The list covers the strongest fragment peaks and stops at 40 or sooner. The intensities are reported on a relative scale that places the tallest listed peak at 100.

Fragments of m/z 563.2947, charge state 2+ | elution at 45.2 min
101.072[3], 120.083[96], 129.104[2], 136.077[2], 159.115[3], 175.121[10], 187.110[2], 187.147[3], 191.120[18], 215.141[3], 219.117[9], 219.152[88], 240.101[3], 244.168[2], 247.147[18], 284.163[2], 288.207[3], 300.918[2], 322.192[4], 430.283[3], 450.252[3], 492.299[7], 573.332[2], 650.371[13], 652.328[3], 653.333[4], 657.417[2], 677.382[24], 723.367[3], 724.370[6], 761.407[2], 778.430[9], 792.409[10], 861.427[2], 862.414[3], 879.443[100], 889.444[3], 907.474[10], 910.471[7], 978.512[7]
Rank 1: FVSDLNQFR, probability 99%
Modified residues: none
Theoretical neutral mass: 1124.5615 Da
Mass error: +11.9 ppm
Matched intensity: 75%
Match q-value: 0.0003
Protein match: 30S ribosomal protein S1 (rpsA, A0AB35G0T7)
Organism: Leuconostoc gelidum
Neutral mass: 1124.575 Da
Order not fixed by the main ion series: L5-N6
Identified fragments: 175.121 (y1 +R), 322.192 (y2 +F), 450.252 (y3 +Q), 677.382 (y5 +LN), 792.409 (y6 +D), 879.443 (y7 +S), 978.512 (y8 +V), 247.147 (b2 +FV), 861.427 (y7-H2O), 862.414 (y7-NH3), 219.152 (a2), 159.115 (int VS-CO), 187.110 (int VS), 101.072 (immonium Q), 120.083 (immonium F)

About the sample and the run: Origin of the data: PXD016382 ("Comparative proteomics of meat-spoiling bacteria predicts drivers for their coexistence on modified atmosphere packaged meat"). Sample details: material: bacterial cells; medium: meat simulation medium; time: exponential growth phase. The peptides come from proteins digested with trypsin. The fragmentation method was HCD, and the measurements were made on Q Exactive HF-X.